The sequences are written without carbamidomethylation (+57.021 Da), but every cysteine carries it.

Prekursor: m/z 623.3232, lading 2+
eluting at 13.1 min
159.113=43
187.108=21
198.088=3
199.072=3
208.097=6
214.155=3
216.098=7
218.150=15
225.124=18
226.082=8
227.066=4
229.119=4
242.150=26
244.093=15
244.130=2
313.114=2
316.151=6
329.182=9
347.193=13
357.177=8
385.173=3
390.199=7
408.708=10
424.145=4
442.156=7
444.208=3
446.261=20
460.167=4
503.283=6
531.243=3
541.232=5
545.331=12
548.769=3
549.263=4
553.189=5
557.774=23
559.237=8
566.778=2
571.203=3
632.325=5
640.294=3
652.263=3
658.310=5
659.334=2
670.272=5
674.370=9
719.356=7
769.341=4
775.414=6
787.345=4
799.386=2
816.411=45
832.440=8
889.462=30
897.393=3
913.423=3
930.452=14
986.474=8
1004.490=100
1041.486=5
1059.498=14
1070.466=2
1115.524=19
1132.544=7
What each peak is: y2 218.150, y3 347.193, y4 446.261, y5 545.331, y6 674.370, y7 775.414, y8 832.440, y9 889.462, y10 1004.490, y11 1132.544, y11++ 566.778, b2 242.150, b3 357.177, y10-H2O 986.474, y11-NH3 1115.524, y11-H2O++ 557.774, b2-NH3 225.124, a2 214.155, a3 329.182, internal GGT-H2O 198.088, internal GGT 216.098, internal EV 229.119, internal QD 244.093
Interpretation: IQDGGTEVVEAK (fairly confident)
Modified residues: none
Chemical formula: C52H88N14O21
Precursor error: +5.6 ppm
Explained intensity: 55%
Backbone bonds with an ion: 10 of 11
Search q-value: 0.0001
Neutral mass: 1244.632 Da

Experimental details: Sample source (organism): Nicotiana benthamiana. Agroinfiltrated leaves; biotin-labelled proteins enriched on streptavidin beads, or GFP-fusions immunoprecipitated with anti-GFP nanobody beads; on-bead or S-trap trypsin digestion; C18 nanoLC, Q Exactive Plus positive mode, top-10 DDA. Recorded for this sample: material: leaf; treatment: biotin labelling; extract: streptavidin enrichment of biotinylated proteins. The proteins were cleaved with trypsin. Fragmented using HCD.